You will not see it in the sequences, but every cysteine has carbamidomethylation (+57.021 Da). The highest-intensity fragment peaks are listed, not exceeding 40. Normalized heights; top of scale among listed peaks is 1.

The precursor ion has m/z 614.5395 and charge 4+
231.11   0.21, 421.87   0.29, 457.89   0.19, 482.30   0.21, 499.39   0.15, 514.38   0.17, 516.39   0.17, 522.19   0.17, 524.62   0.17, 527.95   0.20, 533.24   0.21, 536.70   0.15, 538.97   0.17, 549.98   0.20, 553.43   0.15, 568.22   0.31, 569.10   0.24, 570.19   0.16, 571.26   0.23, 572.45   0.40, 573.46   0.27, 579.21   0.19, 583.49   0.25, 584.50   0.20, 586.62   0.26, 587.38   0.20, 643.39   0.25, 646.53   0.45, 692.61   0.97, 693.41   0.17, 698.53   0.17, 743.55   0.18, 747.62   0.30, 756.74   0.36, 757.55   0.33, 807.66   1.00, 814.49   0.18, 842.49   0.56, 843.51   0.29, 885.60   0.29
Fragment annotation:
568.22 y9^2
692.61 y11^2
756.74 y12^2
807.66 y13^2
646.53 b5
842.49 b7
421.87 b7^2
536.70 b9^2
843.51 b7 M+1
Peptide: TPYHFPVTEFTENNDRTVCK (0.90)
Chemical formula: C108H159N29O35S
Explained intensity: 40%
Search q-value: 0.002
Residues the ladder does not order: T1-F5, P6-V7, F10-T11, E12-K20

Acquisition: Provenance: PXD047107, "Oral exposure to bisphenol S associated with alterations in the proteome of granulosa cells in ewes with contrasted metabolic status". The biological source of the sample is Ovis aries. Experimental condition: strain: Ile-de-France; material: granulosa cells from preovulatory follicles; fraction: gel band 3. Enzymatic digestion was performed using trypsin. Instrument | LTQ Orbitrap Velos. The fragment scans are low resolution (about ±0.5 m/z).